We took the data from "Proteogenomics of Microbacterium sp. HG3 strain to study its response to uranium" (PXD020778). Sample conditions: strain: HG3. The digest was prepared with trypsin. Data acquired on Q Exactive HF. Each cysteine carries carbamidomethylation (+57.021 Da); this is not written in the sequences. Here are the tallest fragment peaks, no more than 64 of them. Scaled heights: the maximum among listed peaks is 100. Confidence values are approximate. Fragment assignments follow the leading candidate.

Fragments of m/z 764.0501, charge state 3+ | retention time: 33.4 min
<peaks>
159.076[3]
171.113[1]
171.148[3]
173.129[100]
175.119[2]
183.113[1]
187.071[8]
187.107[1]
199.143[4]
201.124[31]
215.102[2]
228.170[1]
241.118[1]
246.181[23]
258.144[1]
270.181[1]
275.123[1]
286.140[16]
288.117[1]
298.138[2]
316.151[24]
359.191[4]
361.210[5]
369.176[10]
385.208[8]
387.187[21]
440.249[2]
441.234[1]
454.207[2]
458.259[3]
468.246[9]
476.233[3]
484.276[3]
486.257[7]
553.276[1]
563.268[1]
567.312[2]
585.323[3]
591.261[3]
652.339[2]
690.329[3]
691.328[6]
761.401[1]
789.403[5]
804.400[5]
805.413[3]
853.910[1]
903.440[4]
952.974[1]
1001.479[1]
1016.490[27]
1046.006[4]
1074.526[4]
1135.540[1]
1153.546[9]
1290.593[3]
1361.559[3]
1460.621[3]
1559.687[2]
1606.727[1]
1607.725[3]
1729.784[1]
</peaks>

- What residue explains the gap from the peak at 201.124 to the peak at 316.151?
  Gap: 115.027 | Match: aspartate (D) | Residue mass: 115.027

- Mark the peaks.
  246.181: y2 | 361.210: y3 | 476.233: y4 | 691.328: y6 | 804.400: y7 | 1016.490: y9 | 1153.546: y10 | 1290.593: y11 | 1606.727: y14 | 201.124: b2 | 316.151: b3 | 387.187: b4 | 486.257: b5 | 585.323: b6 | 228.170: y2-H2O | 1135.540: y10-H2O | 183.113: b2-H2O | 298.138: b3-H2O | 369.176: b4-H2O | 468.246: b5-H2O | 567.312: b6-H2O | 173.129: a2 | 359.191: a4 | 458.259: a5 | 159.076: internal DA-CO | 171.113: internal AV | 171.148: internal VV-CO | 187.071: internal DA | 187.107: internal VS | 199.143: internal VV | 215.102: internal VD | 270.181: internal AVV | 275.123: internal HH | 286.140: internal VDA | 385.208: internal VDAV | 454.207: internal STQH

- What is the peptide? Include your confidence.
  1) TVDAVVVSTQHHPDISQDDVK [99%]

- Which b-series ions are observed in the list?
  b2, b3, b4, b5 and b6.